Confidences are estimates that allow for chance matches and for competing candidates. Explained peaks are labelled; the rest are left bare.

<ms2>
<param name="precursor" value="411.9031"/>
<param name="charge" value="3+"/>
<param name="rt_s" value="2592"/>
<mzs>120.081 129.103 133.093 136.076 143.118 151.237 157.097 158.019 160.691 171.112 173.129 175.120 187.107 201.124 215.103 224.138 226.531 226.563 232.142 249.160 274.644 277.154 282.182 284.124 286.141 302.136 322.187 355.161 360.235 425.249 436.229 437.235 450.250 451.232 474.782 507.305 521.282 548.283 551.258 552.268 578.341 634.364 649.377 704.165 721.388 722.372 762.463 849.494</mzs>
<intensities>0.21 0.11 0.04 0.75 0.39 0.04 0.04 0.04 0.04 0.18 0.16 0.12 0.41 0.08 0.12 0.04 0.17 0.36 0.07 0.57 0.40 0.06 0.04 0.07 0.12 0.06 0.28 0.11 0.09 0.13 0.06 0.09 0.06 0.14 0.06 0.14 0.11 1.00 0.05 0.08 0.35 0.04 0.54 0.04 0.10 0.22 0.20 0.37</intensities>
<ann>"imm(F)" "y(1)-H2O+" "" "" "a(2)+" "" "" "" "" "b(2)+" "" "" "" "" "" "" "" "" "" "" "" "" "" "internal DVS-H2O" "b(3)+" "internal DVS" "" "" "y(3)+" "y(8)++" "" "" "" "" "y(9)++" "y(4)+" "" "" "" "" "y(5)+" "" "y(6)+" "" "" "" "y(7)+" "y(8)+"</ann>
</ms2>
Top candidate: VADVSLAAFGRK
How sure: 99%
Mods: none
Molecular formula: C55H92N16O16
Theoretical neutral mass: 1232.6877 Da
Precursor mass error: -0.2 ppm
Intensity explained: 34%
Observed mass: 1232.687 Da
Order taken from the database: V1-A2, G10-K12

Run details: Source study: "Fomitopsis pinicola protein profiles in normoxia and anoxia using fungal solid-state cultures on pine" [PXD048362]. The sample comes from Fomitopsis pinicola. The digesting enzyme was trypsin. The instrument in this experiment was Orbitrap Exploris 480.